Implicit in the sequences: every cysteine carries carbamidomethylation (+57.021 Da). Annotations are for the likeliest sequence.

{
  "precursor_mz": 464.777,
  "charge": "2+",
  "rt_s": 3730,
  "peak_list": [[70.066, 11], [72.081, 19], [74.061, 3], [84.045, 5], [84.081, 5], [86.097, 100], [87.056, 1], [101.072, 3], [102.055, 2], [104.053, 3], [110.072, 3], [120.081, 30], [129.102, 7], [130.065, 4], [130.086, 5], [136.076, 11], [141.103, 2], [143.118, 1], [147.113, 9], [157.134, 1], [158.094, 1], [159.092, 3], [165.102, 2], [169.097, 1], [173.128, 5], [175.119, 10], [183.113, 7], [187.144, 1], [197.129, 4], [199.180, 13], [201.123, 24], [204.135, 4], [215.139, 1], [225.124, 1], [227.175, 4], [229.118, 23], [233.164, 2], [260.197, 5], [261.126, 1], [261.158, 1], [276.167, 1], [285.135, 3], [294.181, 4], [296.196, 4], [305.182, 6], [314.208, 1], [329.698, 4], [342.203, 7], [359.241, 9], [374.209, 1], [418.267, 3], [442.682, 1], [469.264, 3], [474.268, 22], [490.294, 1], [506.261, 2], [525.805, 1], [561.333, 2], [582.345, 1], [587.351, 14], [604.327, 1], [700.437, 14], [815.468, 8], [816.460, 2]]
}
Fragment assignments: 86.097 = immonium L/I; 158.094 = y_1-NH3; 175.119 = y_1; 199.180 = LL-CO internal; 201.123 = a_2; 227.175 = LL internal; 229.118 = b_2; 294.181 = y_5++; 314.208 = a_3; 342.203 = b_3; 359.241 = y_3; 474.268 = y_4; 587.351 = y_5; 700.437 = y_6; 815.468 = y_7
Match: LDLLDAIR, 99%
PTMs: none
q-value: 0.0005
Protein match: DnaJ homolog l(2)tid, mitochondrial (PSYICH_LOCUS7372, A0A9P0CVP0)
Position in protein: 459-466
Species: Psylliodes chrysocephalus
Measured neutral mass: 927.539 Da
Stretches of unproven order: A6-I7

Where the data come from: Sampled organism(s): Psylliodes chrysocephalus. Recorded for this sample: material: whole body, adult females (pool of 4). For digestion, trypsin was used. Spectra were acquired by HCD fragmentation; the instrument was Q Exactive.